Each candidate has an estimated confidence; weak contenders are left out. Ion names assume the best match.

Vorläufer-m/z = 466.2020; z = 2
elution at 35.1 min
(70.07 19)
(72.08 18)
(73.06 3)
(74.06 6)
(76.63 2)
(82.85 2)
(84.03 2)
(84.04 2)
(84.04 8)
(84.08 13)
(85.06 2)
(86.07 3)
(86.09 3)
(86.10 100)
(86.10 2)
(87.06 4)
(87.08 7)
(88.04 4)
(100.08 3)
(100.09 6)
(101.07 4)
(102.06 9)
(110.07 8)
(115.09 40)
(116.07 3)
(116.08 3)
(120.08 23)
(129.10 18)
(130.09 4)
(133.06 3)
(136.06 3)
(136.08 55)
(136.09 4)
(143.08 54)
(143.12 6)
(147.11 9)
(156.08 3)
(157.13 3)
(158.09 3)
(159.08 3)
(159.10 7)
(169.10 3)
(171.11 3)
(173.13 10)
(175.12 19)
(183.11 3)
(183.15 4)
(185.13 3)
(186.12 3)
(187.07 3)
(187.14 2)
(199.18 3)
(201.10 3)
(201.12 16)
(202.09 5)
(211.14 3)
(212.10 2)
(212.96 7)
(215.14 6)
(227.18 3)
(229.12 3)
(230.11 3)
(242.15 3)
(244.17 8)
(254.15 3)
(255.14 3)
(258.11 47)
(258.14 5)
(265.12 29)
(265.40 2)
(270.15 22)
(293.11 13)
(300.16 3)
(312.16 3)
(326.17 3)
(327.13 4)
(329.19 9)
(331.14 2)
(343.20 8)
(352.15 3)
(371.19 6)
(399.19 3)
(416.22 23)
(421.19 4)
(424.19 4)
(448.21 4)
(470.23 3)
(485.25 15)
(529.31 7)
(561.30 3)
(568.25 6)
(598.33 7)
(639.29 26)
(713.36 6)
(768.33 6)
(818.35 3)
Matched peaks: {"E-18 immonium": 84.04, "D immonium": 88.04, "E immonium": 102.06, "F immonium": 120.08, "Y immonium": 136.08, "y1-17": 158.09, "y1": 175.12, "a2": 265.12, "b2": 293.11, "y3": 421.19, "y4": 568.25, "y5": 639.29, "y6": 768.33}
Rank 1: YEAFMDR (98%)
Mods: none | Theoretical neutral mass: 930.3906 Da | Precursor error: -1.2 ppm | Intensity explained: 24% | Source protein: Pyridine nucleotide-disulfide oxidoreductase domain-containing protein 2 (PYROXD2, Q3MHH6) | Location: 162-168 | Species: Bos taurus | Stretches of unproven order: M5-D6

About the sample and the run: Biological source: Bos taurus. Conditions of this sample: strain: German Holstein; material: kidney cortex and medulla; medium: total mixed ration, 15% crude protein. Proteolysis was carried out with trypsin. What were the spectra measured on? Q Exactive HF.